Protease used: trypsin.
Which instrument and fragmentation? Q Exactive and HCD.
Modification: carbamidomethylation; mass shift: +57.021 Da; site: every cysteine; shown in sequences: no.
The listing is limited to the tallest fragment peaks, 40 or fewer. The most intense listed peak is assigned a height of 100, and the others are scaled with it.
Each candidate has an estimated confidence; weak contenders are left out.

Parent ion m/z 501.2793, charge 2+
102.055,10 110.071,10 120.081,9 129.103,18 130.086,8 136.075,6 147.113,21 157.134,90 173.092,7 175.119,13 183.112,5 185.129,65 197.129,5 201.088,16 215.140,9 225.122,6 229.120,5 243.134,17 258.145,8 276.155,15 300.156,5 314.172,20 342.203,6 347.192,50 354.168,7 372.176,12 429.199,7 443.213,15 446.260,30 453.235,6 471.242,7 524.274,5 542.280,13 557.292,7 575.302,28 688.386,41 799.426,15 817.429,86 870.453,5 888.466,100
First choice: IAELEVAEK
Confidence: 99%
Not ruled out: nothing close
Calculated monoisotopic mass: 1000.5441 Da | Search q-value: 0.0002 | Neutral mass: 1000.544 Da | Order taken from the database: none
Peaks accounted for:
147.113 → y1
276.155 → y2
347.192 → y3
446.260 → y4
575.302 → y5
688.386 → y6
817.429 → y7
888.466 → y8
185.129 → b2
314.172 → b3
129.103 → y1-H2O
130.086 → y1-NH3
258.145 → y2-H2O
557.292 → y5-H2O
799.426 → y7-H2O
870.453 → y8-H2O
157.134 → a2
173.092 → int(AE-CO)
201.088 → int(AE)
215.140 → int(EL-CO)
225.122 → int(EL-H2O)
229.120 → int(EV)
243.134 → int(EL)
300.156 → int(EVA)
342.203 → int(LEV)
354.168 → int(ELE-H2O)
372.176 → int(ELE)
429.199 → int(EVAE)
443.213 → int(AELE)
471.242 → int(ELEV)
102.055 → immonium E